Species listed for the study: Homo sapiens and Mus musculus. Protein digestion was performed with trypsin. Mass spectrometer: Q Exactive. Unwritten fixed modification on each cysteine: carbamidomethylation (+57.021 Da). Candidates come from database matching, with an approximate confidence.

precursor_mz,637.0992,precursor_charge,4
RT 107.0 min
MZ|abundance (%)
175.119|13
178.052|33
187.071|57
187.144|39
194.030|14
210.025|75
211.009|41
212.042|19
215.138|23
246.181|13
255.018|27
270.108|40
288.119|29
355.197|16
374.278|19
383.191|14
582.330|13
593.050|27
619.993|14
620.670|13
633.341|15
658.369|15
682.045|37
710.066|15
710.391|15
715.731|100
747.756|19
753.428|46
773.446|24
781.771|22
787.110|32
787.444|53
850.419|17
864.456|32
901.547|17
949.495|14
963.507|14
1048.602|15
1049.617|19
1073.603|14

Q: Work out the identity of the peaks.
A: 715.731 = y19+++; 187.071 = b2; 787.444 = y21+++ isotope; 753.428 = y20+++; 270.108 = b3-H2O; 187.144 = internal TL-CO; 682.045 = y18+++; 787.110 = y21+++; 288.119 = b3; 773.446 = y7; 215.138 = internal TL; 374.278 = y3; 901.547 = y8; 1048.602 = y9; 658.369 = y17+++; 963.507 = b18-NH3++; 383.191 = b4-H2O; 620.670 = y16+++; 246.181 = y2; 582.330 = y15+++

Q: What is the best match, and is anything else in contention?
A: DATLTALDRGQQQVFKGLNDKVK (confidence 0.99)

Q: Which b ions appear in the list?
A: b2 and b3.

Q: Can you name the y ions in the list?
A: y2, y3, y7, y8, y9, y15, y16, y17, y18, y19, y20 and y21.

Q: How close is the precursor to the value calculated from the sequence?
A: m/z (calc) = 637.0988; error = +0.7 ppm.